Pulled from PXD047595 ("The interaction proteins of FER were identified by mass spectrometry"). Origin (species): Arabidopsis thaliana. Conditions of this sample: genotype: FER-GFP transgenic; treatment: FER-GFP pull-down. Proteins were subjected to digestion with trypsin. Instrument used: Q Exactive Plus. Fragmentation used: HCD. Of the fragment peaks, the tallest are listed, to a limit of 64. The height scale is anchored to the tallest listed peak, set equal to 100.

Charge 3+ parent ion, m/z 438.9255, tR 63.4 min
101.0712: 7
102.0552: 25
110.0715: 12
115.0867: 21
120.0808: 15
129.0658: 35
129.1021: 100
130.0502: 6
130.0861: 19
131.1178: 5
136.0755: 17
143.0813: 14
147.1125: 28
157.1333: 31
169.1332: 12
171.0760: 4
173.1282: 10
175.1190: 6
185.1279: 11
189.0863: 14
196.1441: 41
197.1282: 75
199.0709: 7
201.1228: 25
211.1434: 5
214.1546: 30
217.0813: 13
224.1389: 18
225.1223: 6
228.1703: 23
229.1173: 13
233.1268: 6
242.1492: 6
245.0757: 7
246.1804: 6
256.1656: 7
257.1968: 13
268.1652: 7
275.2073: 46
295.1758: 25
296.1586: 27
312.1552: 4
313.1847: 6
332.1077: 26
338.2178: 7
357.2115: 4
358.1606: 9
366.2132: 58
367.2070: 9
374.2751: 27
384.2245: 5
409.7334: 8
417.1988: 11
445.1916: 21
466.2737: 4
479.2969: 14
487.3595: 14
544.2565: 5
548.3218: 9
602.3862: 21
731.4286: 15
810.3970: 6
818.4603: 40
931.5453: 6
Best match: QIAALSEDIVKK
Match confidence: 0.99
PTMs: none
Formula: C58H103N15O19
Matched intensity: 52%
Cleavages seen: 10 of 11
Precursor neutral mass: 1313.755 Da
Order taken from the database: Q1-I2
Assigned peaks: [(129.1021, "y1-H2O"), (275.2073, "y2"), (818.4603, "y7"), (214.1546, "a2"), (147.1125, "y1"), (296.1586, "b3-NH3"), (374.2751, "y3"), (332.1077, "internal SED"), (295.1758, "b3-H2O"), (102.0552, "E immonium"), (602.3862, "y5"), (445.1916, "internal LSED"), (130.0861, "y1-NH3"), (224.1389, "b2-H2O"), (731.4286, "y6"), (487.3595, "y4"), (479.2969, "b5-H2O"), (257.1968, "y2-H2O"), (358.1606, "internal EDI"), (409.7334, "y7++"), (256.1656, "internal IAA"), (101.0712, "a1"), (931.5453, "y8"), (225.1223, "b2-NH3"), (242.1492, "b2"), (810.3970, "b8-H2O"), (313.1847, "b3"), (384.2245, "b4"), (357.2115, "y6-H2O++"), (466.2737, "y8++")]